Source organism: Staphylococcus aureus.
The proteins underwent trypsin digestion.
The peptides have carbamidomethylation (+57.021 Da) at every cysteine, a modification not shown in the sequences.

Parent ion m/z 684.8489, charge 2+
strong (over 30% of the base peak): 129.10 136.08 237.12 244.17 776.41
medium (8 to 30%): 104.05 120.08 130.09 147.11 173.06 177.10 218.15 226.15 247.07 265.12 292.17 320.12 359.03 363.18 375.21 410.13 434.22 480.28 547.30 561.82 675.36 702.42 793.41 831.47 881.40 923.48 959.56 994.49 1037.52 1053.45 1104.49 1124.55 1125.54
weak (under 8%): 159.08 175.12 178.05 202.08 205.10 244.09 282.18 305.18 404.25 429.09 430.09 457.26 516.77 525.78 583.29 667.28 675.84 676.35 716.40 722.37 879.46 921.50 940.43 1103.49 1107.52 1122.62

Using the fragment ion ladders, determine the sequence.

The 2+ precursor ion, m/z 684.8489, has neutral mass 1367.683 Da.

For the y series, read from the C-terminus and start from water plus a proton (19.018):
y1 147.11: +128.09 = K
y2 244.17: +97.06 = P
y3 375.21: +131.04 = M
y? 702.42: +327.21 = unidentified residues
y? 831.47: +129.05 = E
y? 959.56: +128.09 = K
y? 1122.62: +163.06 = Y
MH+ - last y ion: 246.07 = possibly D + M

Starting from a proton (1.007), the b series reads from the N-terminus:
b2 247.07: +246.06 = possibly D + M
b3 410.13: +163.06 = Y
b5 667.28: +257.15 = possibly E + K, or R + T
b7 881.40: +214.12 = possibly L/I + T
b8 994.49: +113.09 = L/I
b9 1125.54: +131.05 = M
Delta mass, final b ion to full peptide (MH+ minus water): 225.14 = possibly K + P

Result: {246.06}YKE{214.12}LMPK, incomplete where a mass is shown. I and L are not distinguished.

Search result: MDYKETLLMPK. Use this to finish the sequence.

- MD: calculated 246.067, observed 246.06
- TL: calculated 214.132, observed 214.12
Total: 1367.683 Da calculated, 1367.683 Da from the precursor.

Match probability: 0.99
Peak assignments:
244.17 y2
129.10 y1-H2O
136.08 imm(Y)
831.47 y7
147.11 y1
1125.54 b9
226.15 y2-H2O
247.07 b2
561.82 y9^2+
375.21 y3
104.05 imm(M)
959.56 y8
702.42 y6
410.13 b3
292.17 int YK
994.49 b8
881.40 b7
130.09 y1-NH3
480.28 y8^2+
676.35 p-NH3^2+
675.84 p-H2O^2+
667.28 b5
457.26 int ETLL
1122.62 y9
1107.52 b9-H2O